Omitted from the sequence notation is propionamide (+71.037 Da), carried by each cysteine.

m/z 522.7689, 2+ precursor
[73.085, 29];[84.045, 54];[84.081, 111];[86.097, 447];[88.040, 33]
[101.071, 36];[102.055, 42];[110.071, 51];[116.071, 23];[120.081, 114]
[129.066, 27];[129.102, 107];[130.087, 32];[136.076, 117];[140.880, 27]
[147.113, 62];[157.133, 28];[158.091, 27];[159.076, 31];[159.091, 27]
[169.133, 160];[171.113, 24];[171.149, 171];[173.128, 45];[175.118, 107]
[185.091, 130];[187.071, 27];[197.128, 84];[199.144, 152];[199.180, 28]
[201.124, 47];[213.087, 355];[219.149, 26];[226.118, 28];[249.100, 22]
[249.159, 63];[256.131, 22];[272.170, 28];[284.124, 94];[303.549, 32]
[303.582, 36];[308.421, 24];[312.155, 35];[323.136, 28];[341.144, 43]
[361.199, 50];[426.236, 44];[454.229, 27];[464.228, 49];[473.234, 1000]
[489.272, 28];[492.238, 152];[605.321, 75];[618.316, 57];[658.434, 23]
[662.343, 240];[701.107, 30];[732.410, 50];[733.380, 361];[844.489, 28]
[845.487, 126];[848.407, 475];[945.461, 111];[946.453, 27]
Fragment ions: y1 at 175.118, y2 at 361.199, y3 at 492.238, y4 at 605.321, y5 at 662.343, y6 at 733.380, y7 at 848.407, y8 at 945.461, y8²⁺ at 473.234, b2 at 197.128, b3 at 312.155, y1-NH3 at 158.091, y8-H2O²⁺ at 464.228, a2 at 169.133, int(AG-CO) at 101.071, int(AG) at 129.066, int(DA-CO) at 159.076, int(GL) at 171.113, int(PD-CO) at 185.091, int(DA) at 187.071, int(PD) at 213.087, int(PDA) at 284.124, int(PDAG) at 341.144, int(PDAGL) at 454.229, imm. L/I at 86.097, imm. D at 88.040, imm. W at 159.091
Candidate: VPDAGLMWR (99%)
PTMs: none
Elemental formula: C47H73N13O12S
Calculated mass: 1043.5222 Da
Error: +1.0 ppm
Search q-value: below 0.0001
Protein match: Solute carrier family 26 member 1 (SLC26A1, A0A3Q1M3P2)
Position in protein: 476-484
Species: Bos taurus
Measured neutral mass: 1043.523 Da
Order not shown by the fragments: none

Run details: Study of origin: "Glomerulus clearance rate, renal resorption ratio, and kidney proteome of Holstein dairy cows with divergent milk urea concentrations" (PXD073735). The sample was sourced from Bos taurus. Conditions of this sample: strain: German Holstein; material: kidney cortex and medulla; medium: total mixed ration, 15% crude protein. The enzyme used for digestion was trypsin. Spectra from Q Exactive HF.